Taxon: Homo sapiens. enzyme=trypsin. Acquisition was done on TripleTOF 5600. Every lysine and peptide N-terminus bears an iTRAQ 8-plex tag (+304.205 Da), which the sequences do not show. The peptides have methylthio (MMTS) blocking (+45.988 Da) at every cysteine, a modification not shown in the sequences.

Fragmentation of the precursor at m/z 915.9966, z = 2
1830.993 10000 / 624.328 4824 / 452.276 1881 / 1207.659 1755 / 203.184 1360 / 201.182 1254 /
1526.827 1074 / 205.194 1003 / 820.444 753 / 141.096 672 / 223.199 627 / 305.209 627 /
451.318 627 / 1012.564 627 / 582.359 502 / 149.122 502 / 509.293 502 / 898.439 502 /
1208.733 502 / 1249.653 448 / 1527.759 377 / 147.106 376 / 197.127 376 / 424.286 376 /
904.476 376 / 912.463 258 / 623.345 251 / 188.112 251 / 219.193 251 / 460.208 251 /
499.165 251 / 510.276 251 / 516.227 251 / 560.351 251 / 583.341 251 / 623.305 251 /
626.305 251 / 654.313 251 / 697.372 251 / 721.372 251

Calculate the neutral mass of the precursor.
Mass (neutral) 1829.979 Da, computed as (m/z − 1.00728) × 2.

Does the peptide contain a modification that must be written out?
No modifications to list.

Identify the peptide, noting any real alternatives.
FGDPVVQSDMK - 99%

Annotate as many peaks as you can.
451.318: y1, 582.359: y2, 697.372: y3, 912.463: y5, 1207.659: y8, 452.276: b1, 509.293: b2, 624.328: b3, 721.372: b4, 820.444: b5, 1249.653: b9, 424.286: a1, 305.209: tag ion

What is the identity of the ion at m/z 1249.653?
m/z 1249.653 is identified as b9, representing the first 9 residues (FGDPVVQSD), charge 1+.

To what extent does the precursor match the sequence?
Error in ppm: -1.1 (calculated m/z 915.9976).

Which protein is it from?
Heat shock 70 kDa protein 1A (HSPA1A, P0DMV8), residues 78 to 88.

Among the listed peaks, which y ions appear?
y1, y2, y3, y5 and y8.